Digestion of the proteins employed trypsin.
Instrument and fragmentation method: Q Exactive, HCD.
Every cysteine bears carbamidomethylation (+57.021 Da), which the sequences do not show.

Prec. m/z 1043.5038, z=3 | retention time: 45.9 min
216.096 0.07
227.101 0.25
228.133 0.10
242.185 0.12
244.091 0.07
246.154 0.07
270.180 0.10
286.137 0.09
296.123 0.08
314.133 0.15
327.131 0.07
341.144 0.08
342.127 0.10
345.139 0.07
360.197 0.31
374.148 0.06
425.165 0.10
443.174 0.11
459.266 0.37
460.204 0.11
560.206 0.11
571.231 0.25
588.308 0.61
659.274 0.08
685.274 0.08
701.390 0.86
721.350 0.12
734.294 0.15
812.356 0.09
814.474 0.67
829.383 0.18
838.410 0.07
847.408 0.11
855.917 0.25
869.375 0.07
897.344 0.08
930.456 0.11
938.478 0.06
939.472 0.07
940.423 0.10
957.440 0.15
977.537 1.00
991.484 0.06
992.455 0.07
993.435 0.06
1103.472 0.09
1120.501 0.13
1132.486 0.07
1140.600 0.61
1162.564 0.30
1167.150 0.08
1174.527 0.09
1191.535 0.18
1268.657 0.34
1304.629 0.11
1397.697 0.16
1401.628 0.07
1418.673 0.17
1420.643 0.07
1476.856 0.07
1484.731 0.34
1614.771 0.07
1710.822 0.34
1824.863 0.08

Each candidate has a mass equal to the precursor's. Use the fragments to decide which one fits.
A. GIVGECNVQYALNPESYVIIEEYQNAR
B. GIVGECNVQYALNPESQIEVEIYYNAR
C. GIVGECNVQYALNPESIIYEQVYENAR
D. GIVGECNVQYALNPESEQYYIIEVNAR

Best fit: D
Matched b and y ions: 15 for A, 15 for B, 15 for C and 21 for D.

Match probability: 0.99
Peak identities:
y8 977.537
y6 701.390
y7 814.474
y5 588.308
y9 1140.600
y4 459.266
y14 1710.822
y10 1268.657
y12 1484.731
y3 360.197
int PE 227.101
int PESEQ 571.231
y14++ 855.917
b11 1191.535
b8 829.383
b13 1418.673
y11 1397.697
int PESEQY 734.294
b9 957.440
int PES 314.133
b10 1120.501
a3 242.185
int PESE 443.174
b12 1304.629
y14-NH3++ 847.408
b3 270.180
int VQ 228.133
b9-NH3 940.423
b8-NH3 812.356
b10-NH3 1103.472
int VGE 286.137
y15 1824.863
int PES-H2O 296.123
int NPE 341.144
y2 246.154
int SEQ 345.139
int YY 327.131
int CNV 374.148